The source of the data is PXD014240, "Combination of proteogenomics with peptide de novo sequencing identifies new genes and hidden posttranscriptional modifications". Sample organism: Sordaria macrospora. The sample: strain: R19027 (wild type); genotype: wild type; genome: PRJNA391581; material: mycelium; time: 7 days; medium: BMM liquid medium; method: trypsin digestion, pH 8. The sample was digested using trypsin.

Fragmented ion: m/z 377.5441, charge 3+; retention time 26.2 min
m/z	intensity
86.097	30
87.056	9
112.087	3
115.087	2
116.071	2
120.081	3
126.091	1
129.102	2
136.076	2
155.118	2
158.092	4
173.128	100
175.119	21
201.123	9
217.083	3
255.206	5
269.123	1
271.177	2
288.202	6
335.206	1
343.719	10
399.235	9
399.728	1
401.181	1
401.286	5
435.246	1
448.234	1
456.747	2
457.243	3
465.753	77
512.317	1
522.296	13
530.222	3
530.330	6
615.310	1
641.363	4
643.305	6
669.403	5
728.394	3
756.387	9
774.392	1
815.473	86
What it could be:
1. SLDEREILR 99%
Modified residues: none | Precursor mass error: +1.2 ppm | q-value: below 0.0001 | Species: Sordaria macrospora | Observed mass: 1129.610 Da | Order taken from the database: none
What each peak is: {"immonium L/I": 86.097, "immonium R-NH3": 112.087, "y1-NH3": 158.092, "a2": 173.128, "y1": 175.119, "b2": 201.123, "y2-NH3": 271.177, "y2": 288.202, "y5-NH3^2+": 335.206, "y5^2+": 343.719, "y6-H2O^2+": 399.235, "y6-NH3^2+": 399.728, "internal DER": 401.181, "y3": 401.286, "y7-H2O^2+": 456.747, "y7-NH3^2+": 457.243, "y7^2+": 465.753, "y4-H2O": 512.317, "y8^2+": 522.296, "internal DERE": 530.222, "y4": 530.330, "y5-NH3": 669.403, "y6": 815.473}